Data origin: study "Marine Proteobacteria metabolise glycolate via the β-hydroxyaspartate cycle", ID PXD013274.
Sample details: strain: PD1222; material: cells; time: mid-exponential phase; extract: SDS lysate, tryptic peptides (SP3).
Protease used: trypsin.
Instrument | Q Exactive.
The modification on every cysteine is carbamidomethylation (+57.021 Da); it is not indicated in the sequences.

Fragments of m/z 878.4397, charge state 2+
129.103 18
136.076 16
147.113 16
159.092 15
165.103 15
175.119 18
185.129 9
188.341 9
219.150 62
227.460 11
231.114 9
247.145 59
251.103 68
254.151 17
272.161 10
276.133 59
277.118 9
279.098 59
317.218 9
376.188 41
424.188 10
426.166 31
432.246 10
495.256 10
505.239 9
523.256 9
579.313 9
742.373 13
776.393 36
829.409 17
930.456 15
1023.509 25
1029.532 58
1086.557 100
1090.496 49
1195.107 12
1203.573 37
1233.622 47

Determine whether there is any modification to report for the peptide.
Nope.

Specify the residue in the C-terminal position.
The residue is arginine (R).

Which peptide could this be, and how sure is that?
FVEFFGPGVSALSAGDR, probability 0.99

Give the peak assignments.
m/z 175.12: y1
m/z 185.13: int. AL
m/z 219.15: a2
m/z 247.15: b2
m/z 254.15: int. PGV
m/z 272.16: int. SAL
m/z 277.12: int. EF
m/z 376.19: b3
m/z 424.19: int. EFF
m/z 505.24: y5
m/z 523.26: b4
m/z 776.39: y8
m/z 1029.53: y11
m/z 1086.56: y12
m/z 1233.62: y13

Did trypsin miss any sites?
It has none.

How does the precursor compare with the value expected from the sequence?
The deviation from the calculated m/z of 878.4387 is +1.2 ppm.

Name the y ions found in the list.
y1, y5, y8, y11, y12 and y13.

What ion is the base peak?
You are looking at y12 at m/z 1086.557, which corresponds to the last 12 residues (GPGVSALSAGDR), charge 1+.